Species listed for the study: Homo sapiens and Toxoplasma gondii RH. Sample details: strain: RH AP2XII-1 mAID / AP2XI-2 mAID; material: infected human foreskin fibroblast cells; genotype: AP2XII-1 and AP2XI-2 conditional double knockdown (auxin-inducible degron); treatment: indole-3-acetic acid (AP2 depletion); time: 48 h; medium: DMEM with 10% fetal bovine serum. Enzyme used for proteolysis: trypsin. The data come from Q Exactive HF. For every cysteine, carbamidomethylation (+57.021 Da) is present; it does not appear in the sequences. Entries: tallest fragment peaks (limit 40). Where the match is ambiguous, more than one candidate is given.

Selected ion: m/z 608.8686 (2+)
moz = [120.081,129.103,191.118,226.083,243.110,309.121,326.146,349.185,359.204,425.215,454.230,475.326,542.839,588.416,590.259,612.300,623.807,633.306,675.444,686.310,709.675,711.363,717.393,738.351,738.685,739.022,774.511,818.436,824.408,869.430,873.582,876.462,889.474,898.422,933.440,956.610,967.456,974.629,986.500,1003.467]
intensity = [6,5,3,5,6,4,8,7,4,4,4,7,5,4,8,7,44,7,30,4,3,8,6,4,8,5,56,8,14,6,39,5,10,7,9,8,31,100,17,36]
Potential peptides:
1) NQTVVSISLKK [99%]
Formula: C53H97N15O17
Calculated monoisotopic mass: 1215.7187 Da
Matched intensity: 52%
Cleavages seen: 6 of 10
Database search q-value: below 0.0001
Measured neutral mass: 1215.723 Da
Peak annotations: 129.103 y1-H2O, 226.083 b2-NH3, 243.110 b2, 326.146 b3-H2O, 425.215 b4-H2O, 475.326 y4, 542.839 y10-H2O^2+, 588.416 y5, 612.300 b6-NH3, 675.444 y6, 774.511 y7, 873.582 y8, 956.610 y9-H2O, 974.629 y9